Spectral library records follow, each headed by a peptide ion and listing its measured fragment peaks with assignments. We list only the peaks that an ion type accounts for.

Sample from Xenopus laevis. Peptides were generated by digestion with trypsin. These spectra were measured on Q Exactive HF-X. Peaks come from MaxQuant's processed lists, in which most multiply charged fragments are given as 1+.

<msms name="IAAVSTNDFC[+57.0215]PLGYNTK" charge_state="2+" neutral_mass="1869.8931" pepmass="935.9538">
<x>120.08 129.10 130.09 133.04 143.08 143.12 147.11 157.13 171.11 185.13 187.11 189.09 211.14 216.10 230.08 230.15 240.13 242.15 248.16 256.17 258.14 268.17 327.24 329.18 331.12 345.18 355.23 362.20 371.17 418.16 424.26 431.23 436.18 442.27 525.27 537.18 545.27 565.27 582.29 646.32 695.37 772.38 774.41 775.40 792.42 952.46 1082.50 1099.53 1214.55 1311.57 1328.60 1411.62 1412.62 1429.64 1498.66 1516.67 1615.74 1686.78</x>
<height>0.014 0.055 0.014 0.011 0.032 0.141 0.045 0.119 0.048 0.657 0.030 0.019 0.062 0.026 0.011 0.017 0.019 0.056 0.103 1.000 0.040 0.017 0.241 0.037 0.028 0.037 0.099 0.208 0.031 0.046 0.023 0.021 0.015 0.019 0.105 0.014 0.034 0.015 0.424 0.017 0.035 0.012 0.043 0.085 0.975 0.338 0.015 0.279 0.185 0.038 0.207 0.014 0.026 0.205 0.086 0.596 0.084 0.039</height>
<label>"immonium F" "y1-H2O" "y1-NH3" "immonium C(cam)" "AA internal" "AV-CO internal" "y1" "a2" "AV internal" "b2" "VS internal" "ST internal" "PL internal" "TN internal" "ND internal" "y2-H2O" "AVS-H2O internal" "AAV internal" "y2" "b3" "AVS internal" "PLG internal" "a4" "AAVS internal" "TND internal" "y3-NH3" "b4" "y3" "C[+57.0215]PL internal" "STND internal" "b5-H2O" "PLGY internal" "GYNT internal" "b5" "y4" "NDFC[+57.0215] internal" "PLGYN internal" "y5-NH3" "y5" "PLGYNT internal" "y6" "b8" "y7-H2O" "y7-NH3" "y7" "y8" "y9-NH3" "y9" "y10" "y11-NH3" "y11" "y12-H2O" "y12-NH3" "y12" "y13-H2O" "y13" "y14" "y15"</label>
</msms>
Probability correct: 99%

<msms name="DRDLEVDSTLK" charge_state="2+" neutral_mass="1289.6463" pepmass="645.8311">
<x>102.06 112.09 129.10 130.09 147.11 255.11 260.20 272.13 361.25 387.16 422.20 448.28 507.23 629.29 636.83 662.37 728.36 791.42 843.38 912.40 930.42 1003.47 1013.45 1031.47 1116.55 1144.56 1175.63 1290.66</x>
<height>0.020 0.016 0.224 0.108 0.204 0.020 0.092 0.018 0.018 0.012 0.014 0.062 0.013 0.083 0.054 0.013 0.052 0.023 0.203 0.034 0.060 0.042 0.073 0.158 0.063 0.075 0.108 1.000</height>
<label>"immonium E" "immonium R-NH3" "y1-H2O" "y1-NH3" "y1" "b2-NH3" "y2" "b2" "y3" "b3" "b7++" "y4" "b9-H2O++" "b5" "precursor-H2O++" "y6" "b6" "y7" "b7" "b8-H2O" "b8" "a9" "b9-H2O" "b9" "a10" "b10" "y10" "precursor"</label>
</msms>
Probability correct: 99%

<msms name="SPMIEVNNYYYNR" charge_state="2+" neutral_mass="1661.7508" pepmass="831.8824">
<x>104.05 157.10 175.12 185.09 201.11 229.10 298.12 316.13 401.22 429.22 452.23 558.26 615.29 778.35 892.39 1006.44 1105.51 1217.51 1234.55 1347.63 1478.67</x>
<height>0.589 0.304 0.118 0.273 0.076 0.156 0.100 0.291 0.106 0.058 0.054 0.082 0.149 0.107 0.128 0.513 0.542 0.050 1.000 0.459 0.245</height>
<label>"immonium M" "a2" "y1" "b2" "PM-CO internal" "PM internal" "b3-H2O" "b3" "a4" "b4" "y3" "b5" "y4" "y5" "y6" "y7" "y8" "y9-NH3" "y9" "y10" "y11"</label>
</msms>
Probability correct: 99%

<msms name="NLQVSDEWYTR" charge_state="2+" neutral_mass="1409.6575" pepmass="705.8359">
<x>101.07 136.08 175.12 200.14 228.13 339.16 356.19 583.27 625.31 754.35 869.38 956.41 1055.48 1183.54</x>
<height>0.392 0.868 0.295 0.991 0.194 0.079 0.302 0.152 0.167 0.194 0.151 1.000 0.988 0.481</height>
<label>"immonium Q" "immonium Y" "y1" "a2" "b2" "b3-NH3" "b3" "y9-H2O++" "y4" "y5" "y6" "y7" "y8" "y9"</label>
</msms>
Probability correct: 99%

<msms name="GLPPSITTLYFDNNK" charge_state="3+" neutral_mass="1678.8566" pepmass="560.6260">
<x>120.08 129.10 136.08 143.12 147.11 167.08 171.11 185.09 187.14 215.14 229.09 230.08 244.13 261.16 263.10 264.13 280.17 282.14 298.18 311.14 358.17 375.20 377.15 395.23 400.68 426.16 473.20 490.23 496.28 597.32 620.27 637.29 638.39 666.38 767.43 783.33 800.36 913.44 1014.49 1315.65 1509.76</x>
<height>0.331 0.292 1.000 0.857 0.061 0.020 0.190 0.065 0.033 0.017 0.025 0.044 0.050 0.141 0.041 0.044 0.052 0.242 0.037 0.030 0.071 0.227 0.030 0.153 0.055 0.036 0.034 0.383 0.127 0.277 0.025 0.648 0.022 0.044 0.041 0.040 0.624 0.047 0.021 0.020 0.081</height>
<label>"immonium F" "y1-H2O" "immonium Y" "a2" "y1" "PS-H2O internal" "b2" "PS internal" "IT-CO internal" "IT internal" "NN internal" "DN internal" "y2-NH3" "y2" "FD internal" "PPS-H2O internal" "PSI-H2O internal" "PPS internal" "PSI internal" "YF internal" "y3-NH3" "y3" "FDN internal" "LPPS internal" "y6++" "YFD internal" "y4-NH3" "y4" "PPSIT internal" "PPSITT internal" "y5-NH3" "y5" "a7" "b7" "b8" "y6-NH3" "y6" "y7" "y8" "y11" "y13"</label>
</msms>
Probability correct: 95%
Also possible: GLPPSTITLYFDNNK 5%